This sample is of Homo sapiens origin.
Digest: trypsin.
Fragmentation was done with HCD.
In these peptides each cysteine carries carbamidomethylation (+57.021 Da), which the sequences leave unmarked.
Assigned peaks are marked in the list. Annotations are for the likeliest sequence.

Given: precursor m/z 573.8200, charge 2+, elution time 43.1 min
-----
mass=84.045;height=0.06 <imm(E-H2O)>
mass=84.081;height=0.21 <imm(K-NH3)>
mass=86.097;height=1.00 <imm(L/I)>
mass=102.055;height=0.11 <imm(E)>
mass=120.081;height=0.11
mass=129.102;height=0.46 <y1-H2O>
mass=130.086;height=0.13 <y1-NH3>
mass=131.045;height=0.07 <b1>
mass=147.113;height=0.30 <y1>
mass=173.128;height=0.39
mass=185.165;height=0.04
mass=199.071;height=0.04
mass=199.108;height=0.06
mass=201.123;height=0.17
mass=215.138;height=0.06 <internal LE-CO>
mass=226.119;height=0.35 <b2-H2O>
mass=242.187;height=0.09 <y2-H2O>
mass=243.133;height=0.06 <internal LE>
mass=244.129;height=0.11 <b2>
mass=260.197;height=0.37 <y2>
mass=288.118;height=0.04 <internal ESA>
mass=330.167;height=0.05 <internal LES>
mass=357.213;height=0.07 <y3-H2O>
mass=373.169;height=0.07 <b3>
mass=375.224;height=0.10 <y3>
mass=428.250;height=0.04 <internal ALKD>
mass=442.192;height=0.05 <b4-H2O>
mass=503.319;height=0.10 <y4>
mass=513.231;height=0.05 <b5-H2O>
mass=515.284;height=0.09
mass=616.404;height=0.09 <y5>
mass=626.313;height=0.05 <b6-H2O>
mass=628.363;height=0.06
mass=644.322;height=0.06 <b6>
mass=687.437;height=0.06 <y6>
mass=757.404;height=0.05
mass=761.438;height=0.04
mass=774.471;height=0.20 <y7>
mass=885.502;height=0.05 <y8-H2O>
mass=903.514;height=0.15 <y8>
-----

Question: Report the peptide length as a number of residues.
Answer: 10 amino acid residues.

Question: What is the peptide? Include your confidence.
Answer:
#1 (+43.01)-SLESALKDLK | 99%

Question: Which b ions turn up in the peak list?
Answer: b1, b2, b3 and b6.

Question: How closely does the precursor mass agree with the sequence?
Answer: -3.3 ppm, based on a calculated m/z of 573.8219.

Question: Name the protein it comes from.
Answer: Actin-related protein 2/3 complex subunit 1B (ARPC1B, O15143), residues 361 to 370.

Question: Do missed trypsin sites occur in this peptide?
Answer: 1, C-terminal to K7.